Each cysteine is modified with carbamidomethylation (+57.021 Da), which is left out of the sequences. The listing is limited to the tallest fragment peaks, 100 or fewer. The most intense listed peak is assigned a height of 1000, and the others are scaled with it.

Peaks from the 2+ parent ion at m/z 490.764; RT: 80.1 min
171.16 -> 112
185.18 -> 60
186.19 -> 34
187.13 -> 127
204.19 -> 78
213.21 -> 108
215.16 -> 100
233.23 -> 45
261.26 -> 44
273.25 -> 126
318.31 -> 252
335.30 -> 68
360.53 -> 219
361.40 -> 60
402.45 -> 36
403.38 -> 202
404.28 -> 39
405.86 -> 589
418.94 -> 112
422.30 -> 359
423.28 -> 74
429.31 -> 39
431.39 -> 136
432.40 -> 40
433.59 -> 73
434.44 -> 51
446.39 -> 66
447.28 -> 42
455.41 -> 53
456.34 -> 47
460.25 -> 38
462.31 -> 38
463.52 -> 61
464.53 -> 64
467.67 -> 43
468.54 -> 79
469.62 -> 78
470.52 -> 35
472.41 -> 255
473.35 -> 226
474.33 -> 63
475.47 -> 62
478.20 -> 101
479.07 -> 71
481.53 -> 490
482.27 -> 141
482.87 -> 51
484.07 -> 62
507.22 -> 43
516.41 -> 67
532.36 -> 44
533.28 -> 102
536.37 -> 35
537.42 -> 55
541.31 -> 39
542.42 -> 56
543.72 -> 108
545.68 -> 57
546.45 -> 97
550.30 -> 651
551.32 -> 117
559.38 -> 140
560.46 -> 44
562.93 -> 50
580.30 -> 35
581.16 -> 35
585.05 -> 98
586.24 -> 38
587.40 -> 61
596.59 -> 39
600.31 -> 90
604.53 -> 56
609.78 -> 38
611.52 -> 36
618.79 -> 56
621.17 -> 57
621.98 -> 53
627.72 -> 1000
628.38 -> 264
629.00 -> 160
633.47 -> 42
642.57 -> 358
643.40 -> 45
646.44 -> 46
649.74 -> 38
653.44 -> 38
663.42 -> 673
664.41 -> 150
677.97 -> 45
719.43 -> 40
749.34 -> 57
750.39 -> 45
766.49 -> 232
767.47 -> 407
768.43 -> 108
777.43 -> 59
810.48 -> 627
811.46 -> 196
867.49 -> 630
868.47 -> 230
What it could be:
1. IGFLQSMGK (very strong, 99%)
Theoretical neutral mass: 979.5161 Da; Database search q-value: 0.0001; Order not fixed by the main ion series: G8-K9
Peak labels: y2 at 204.19, y3 at 335.30, y4 at 422.30, y5 at 550.30, y6 at 663.42, y7 at 810.48, y7 2+ at 405.86, y8 at 867.49, b2 at 171.16, b3 at 318.31, b4 at 431.39, b5 at 559.38, b6 at 646.44, b7 at 777.43, y2-NH3 at 187.13, y5-H2O at 532.36, y5-NH3 at 533.28, b5-NH3 at 542.42, b6-H2O at 628.38, prec-H2O 2+ at 481.53, y4 M+1 at 423.28, b4 M+1 at 432.40, y5 M+1 at 551.32, b5 M+1 at 560.46, y6 M+1 at 664.41, y7 M+1 at 811.46, y8 M+1 at 868.47

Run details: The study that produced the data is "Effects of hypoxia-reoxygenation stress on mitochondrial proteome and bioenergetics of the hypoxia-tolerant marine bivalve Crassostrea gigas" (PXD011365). Biological source: Magallana gigas. The sample: material: gill mitochondria; extract: phosphoprotein-enriched mitochondrial proteins. Enzymatic digestion was performed using trypsin. Acquired with CID fragmentation. Fragment m/z values are accurate only to about 0.5.